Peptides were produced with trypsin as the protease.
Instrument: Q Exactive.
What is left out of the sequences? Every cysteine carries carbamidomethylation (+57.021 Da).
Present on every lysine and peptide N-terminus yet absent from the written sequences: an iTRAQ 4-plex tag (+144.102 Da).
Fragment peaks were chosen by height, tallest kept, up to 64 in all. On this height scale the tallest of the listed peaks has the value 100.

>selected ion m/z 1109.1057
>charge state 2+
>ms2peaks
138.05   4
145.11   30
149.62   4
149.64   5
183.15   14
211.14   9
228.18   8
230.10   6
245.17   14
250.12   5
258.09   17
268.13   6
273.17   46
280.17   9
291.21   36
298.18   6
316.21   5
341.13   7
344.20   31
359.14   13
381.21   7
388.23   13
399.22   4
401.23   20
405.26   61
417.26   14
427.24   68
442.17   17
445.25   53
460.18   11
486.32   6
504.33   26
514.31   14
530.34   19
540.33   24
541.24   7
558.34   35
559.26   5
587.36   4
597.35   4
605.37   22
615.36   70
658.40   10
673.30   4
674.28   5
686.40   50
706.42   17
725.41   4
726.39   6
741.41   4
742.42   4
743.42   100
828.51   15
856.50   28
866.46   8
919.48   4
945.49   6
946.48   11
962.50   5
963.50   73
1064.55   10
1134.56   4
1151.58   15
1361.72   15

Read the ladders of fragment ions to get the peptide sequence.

Charge 2+ and m/z 1109.1057 put the neutral mass of the precursor at 2216.197 Da.

Reading the y ions from the C-terminus, with water plus a proton (19.018) as the start:
y1 291.21: +272.19 = K(+144.10)
y2 405.26: +114.05 = N
y3 504.33: +99.07 = V
y4 605.37: +101.04 = T
y5 706.42: +101.05 = T
y6 866.46: +160.04 = C(+57.02)
y7 963.50: +97.04 = P
y8 1064.55: +101.05 = T
y9 1151.58: +87.03 = S
y11 1361.72: +210.14 = a gap consistent with L/I + P
Gap from the last y ion to MH+: 855.48 = an unread stretch

b series (read from the N-terminus; start 1.007, a proton):
b1 273.17: +272.16 = Q with the terminal +144.10
b2 344.20: +71.03 = A
b3 445.25: +101.05 = T
b4 558.34: +113.09 = L/I
b5 615.36: +57.02 = G
b6 686.40: +71.04 = A
b7 743.42: +57.02 = G
b8 856.50: +113.08 = L/I

Partial sequence: QATLGAGL[210.14 Da]STPCTTVNK. L = Leu or Ile.

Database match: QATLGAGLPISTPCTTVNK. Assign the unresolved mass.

The gap of 210.14 is PI, calculated 210.137.
Total: 2216.208 Da calculated, 2216.197 Da from the precursor.

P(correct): 0.99
Ions assigned: 145.11 [cleaved tag], 183.15 [internal-LP-CO], 211.14 [internal-LP], 230.10 [internal-PC-CO], 245.17 [a1], 258.09 [internal-PC], 273.17 [b1], 280.17 [internal-PIS-H2O], 291.21 [y1], 298.18 [internal-PIS], 316.21 [a2], 341.13 [internal-TPC-H2O], 344.20 [b2], 359.14 [internal-TPC], 388.23 [y2-NH3], 399.22 [internal-PIST], 405.26 [y2], 417.26 [a3], 427.24 [b3-H2O], 445.25 [b3], 460.18 [internal-TPCT], 486.32 [y3-H2O], 504.33 [y3], 530.34 [a4], 540.33 [b4-H2O], 558.34 [b4], 559.26 [internal-PCTTV], 587.36 [y4-H2O], 597.35 [b5-H2O], 605.37 [y4], 615.36 [b5], 658.40 [a6], 673.30 [internal-PCTTVN], 686.40 [b6], 706.42 [y5], 725.41 [b7-H2O], 726.39 [b7-NH3], 743.42 [b7], 828.51 [a8], 856.50 [b8], 866.46 [y6], 945.49 [y7-H2O], 946.48 [y7-NH3], 963.50 [y7], 1064.55 [y8], 1134.56 [y9-NH3], 1151.58 [y9], 1361.72 [y11]